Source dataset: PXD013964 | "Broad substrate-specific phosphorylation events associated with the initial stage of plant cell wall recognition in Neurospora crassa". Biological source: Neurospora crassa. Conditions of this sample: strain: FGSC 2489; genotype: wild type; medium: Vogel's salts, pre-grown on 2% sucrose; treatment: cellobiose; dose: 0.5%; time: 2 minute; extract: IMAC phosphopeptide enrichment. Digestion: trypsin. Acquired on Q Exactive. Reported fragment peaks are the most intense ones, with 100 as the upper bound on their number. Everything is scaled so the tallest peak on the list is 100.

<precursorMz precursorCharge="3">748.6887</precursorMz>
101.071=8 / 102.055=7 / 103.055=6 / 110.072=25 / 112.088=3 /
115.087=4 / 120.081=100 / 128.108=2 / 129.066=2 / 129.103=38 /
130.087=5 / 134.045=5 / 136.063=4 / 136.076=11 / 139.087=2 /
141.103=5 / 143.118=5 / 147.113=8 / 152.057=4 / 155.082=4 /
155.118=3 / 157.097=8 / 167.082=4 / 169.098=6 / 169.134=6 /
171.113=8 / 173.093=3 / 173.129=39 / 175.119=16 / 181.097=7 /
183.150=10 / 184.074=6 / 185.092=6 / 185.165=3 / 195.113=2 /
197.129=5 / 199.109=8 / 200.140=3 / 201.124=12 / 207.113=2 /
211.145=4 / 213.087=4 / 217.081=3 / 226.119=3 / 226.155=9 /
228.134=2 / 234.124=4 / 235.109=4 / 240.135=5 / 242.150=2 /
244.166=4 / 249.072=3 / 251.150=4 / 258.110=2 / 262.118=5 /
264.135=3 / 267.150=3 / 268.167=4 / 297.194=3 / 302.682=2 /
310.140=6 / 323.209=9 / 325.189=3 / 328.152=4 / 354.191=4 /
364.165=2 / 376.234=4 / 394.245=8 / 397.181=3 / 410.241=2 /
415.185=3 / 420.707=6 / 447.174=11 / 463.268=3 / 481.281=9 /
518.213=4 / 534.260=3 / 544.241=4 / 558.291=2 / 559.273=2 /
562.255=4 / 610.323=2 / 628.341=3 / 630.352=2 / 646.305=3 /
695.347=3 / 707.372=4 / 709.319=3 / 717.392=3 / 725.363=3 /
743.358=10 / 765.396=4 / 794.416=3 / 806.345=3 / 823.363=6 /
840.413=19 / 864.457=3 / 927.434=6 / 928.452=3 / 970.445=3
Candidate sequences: {"TVPTESFFNFFSPPKAPTDD": "fairly high, 85%", "something else": "very low, 15%"}
PTMs: none
Elemental formula: C105H146N22O33
Theoretical neutral mass: 2243.0423 Da
Matched intensity: 41%
Bond coverage: 9 of 19
From protein: Nucleosome assembly protein (naf-1, F5HGC3)
Protein positions: 293-312
Taxon: Neurospora crassa
Termini: one end was not made by the enzyme
Fragment matches: 120.081 (imm. F); 173.129 (a2); 840.413 (y8); 201.124 (b2); 447.174 (y4); 743.358 (y7); 323.209 (internal-PPK); 394.245 (internal-PPKA); 102.055 (imm. E); 310.140 (internal-PTE-H2O); 420.707 (y8²⁺); 927.434 (y9); 134.045 (y1); 518.213 (y5); 562.255 (internal-PTESF); 328.152 (internal-PTE); 297.194 (internal-PKA); 249.072 (y2); 709.319 (internal-PTESFF); 415.185 (internal-PTES); 646.305 (y6); 610.323 (internal-PKAPTD); 410.241 (internal-SPPK)